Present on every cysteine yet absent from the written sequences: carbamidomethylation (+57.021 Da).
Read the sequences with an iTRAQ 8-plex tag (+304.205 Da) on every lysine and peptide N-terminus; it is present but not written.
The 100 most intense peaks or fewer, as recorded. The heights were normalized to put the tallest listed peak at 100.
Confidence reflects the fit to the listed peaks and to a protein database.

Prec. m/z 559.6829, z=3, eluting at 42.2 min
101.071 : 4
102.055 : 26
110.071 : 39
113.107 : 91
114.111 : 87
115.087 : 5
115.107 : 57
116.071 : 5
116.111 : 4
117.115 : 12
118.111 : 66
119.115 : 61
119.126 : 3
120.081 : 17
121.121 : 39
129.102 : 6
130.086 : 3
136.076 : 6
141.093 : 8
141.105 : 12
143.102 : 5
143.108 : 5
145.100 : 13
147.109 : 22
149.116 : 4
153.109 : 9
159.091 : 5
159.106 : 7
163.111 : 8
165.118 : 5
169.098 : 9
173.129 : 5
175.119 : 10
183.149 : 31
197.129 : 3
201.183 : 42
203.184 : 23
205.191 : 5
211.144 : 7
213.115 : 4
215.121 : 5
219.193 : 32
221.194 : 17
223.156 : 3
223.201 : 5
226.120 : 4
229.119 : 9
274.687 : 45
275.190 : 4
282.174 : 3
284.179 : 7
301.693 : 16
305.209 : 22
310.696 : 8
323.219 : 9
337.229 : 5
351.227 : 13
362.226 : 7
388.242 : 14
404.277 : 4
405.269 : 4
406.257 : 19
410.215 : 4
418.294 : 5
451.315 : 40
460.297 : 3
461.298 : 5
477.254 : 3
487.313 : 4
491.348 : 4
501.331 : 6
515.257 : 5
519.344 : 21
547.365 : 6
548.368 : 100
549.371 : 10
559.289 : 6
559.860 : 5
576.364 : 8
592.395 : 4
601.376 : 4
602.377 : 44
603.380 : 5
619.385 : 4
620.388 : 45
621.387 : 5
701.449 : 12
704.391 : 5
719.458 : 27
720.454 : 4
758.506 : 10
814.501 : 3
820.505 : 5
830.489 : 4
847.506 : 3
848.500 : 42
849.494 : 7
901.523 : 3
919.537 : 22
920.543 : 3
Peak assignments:
y1 +K 451.315
y2 +P 548.368
y2++ 274.687
y4 +PL 758.506
b1 +T 406.257
b2 +L 519.344
b3 +T 620.388
b4 +V 719.458
b5 +E 848.500
b6 +A 919.537
b2-H2O 501.331
b3-H2O 602.377
b4-H2O 701.449
b5-H2O 830.489
b6-H2O 901.523
a2 491.348
a3 592.395
a5 820.505
int(AP) 169.098
int(PL-CO) 183.149
int(PL) 211.144
int(VE) 229.119
imm(E) 102.055
reporter ion 113.107
reporter ion 114.111
reporter ion 115.107
reporter ion 116.111
reporter ion 117.115
reporter ion 118.111
reporter ion 119.115
reporter ion 121.121
y2++ iso1 275.190
y2 iso1 549.371
b3-H2O iso1 603.380
b3 iso1 621.387
b6 iso1 920.543
Assignment: TLTVEAPLPK
Estimated probability: 0.99
Formula: C63[13C]14H133N17[15N]2O21; Calculated mass: 1676.0334 Da; Order taken from the database: P7-L8

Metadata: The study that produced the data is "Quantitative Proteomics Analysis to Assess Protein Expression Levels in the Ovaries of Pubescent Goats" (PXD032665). Material from Capra hircus was analysed. Recorded for this sample: strain: Anhui white goat; material: ovary; itraq mix: prepubertal and pubertal ovaries. Enzyme: trypsin. The peptides were measured on Q Exactive HF.